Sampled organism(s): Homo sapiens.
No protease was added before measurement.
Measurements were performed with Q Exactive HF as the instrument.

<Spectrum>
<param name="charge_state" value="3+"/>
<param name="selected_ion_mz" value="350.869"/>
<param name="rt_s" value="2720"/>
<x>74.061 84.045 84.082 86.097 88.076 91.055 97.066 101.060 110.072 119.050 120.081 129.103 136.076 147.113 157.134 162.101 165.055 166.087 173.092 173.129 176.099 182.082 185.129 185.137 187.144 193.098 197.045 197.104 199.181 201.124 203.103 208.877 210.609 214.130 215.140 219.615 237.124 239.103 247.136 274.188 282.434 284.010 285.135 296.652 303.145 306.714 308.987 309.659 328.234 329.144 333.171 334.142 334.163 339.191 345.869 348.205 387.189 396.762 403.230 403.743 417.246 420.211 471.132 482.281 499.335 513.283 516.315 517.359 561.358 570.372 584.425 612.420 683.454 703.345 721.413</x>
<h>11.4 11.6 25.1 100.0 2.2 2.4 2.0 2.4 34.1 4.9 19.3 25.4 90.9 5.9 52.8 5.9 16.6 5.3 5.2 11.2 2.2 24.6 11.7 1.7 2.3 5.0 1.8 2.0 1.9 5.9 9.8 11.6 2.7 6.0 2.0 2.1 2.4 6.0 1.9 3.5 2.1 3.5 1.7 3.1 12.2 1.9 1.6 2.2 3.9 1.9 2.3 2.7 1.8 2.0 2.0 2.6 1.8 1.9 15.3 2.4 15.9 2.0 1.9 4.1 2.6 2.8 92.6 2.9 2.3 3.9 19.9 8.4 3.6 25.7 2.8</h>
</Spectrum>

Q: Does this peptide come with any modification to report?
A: None.

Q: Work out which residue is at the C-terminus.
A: Tyrosine, i.e. Y.

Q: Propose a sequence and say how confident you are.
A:
  KRTLIAEGY: 0.99

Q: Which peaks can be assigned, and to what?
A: 74.061 = T immonium | 84.045 = E-H2O immonium | 84.082 = K-NH3 immonium | 86.097 = L/I immonium | 136.076 = Y immonium | 182.082 = y1 | 239.103 = y2 | 306.714 = b5++ | 499.335 = b4 | 584.425 = a5 | 612.420 = b5 | 683.454 = b6

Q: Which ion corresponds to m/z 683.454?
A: m/z 683.454 is due to b6, that is, the first 6 residues (KRTLIA), charge 1+.

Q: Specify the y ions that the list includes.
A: y1 and y2.